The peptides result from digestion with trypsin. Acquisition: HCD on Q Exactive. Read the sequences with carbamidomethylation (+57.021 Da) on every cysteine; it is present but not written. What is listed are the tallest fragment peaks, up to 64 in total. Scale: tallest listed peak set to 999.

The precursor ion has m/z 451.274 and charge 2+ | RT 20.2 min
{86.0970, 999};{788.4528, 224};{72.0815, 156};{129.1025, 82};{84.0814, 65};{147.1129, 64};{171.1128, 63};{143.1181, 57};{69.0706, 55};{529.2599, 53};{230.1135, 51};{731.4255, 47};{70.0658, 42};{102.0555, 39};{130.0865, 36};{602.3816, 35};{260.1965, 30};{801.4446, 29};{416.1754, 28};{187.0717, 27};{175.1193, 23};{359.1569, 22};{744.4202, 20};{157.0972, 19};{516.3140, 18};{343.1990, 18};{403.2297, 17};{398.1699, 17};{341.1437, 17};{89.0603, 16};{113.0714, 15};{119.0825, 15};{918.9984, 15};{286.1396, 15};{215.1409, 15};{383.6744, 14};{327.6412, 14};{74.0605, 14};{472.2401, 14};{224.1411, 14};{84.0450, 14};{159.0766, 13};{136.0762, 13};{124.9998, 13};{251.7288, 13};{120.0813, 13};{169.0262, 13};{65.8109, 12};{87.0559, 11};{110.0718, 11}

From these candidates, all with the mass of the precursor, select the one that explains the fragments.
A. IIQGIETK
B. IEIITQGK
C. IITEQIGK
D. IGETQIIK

Select D (IGETQIIK). b and y ions matched: 2 for A, 2 for B, 2 for C and 7 for D.

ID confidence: very strong
Annotated peaks: 74.0605 is immonium T, 84.0450 is immonium E-H2O, 84.0814 is immonium K-NH3, 86.0970 is immonium L/I, 102.0555 is immonium E, 129.1025 is y_1-H2O, 130.0865 is y_1-NH3, 143.1181 is a_2, 147.1129 is y_1, 159.0766 is internal GE-CO, 171.1128 is b_2, 187.0717 is internal GE, 230.1135 is internal TQ, 260.1965 is y_2, 341.1437 is internal ETQ-H2O, 343.1990 is internal TQI, 359.1569 is internal ETQ, 416.1754 is internal GETQ, 472.2401 is internal ETQI, 529.2599 is b_5, 602.3816 is y_5, 731.4255 is y_6, 788.4528 is y_7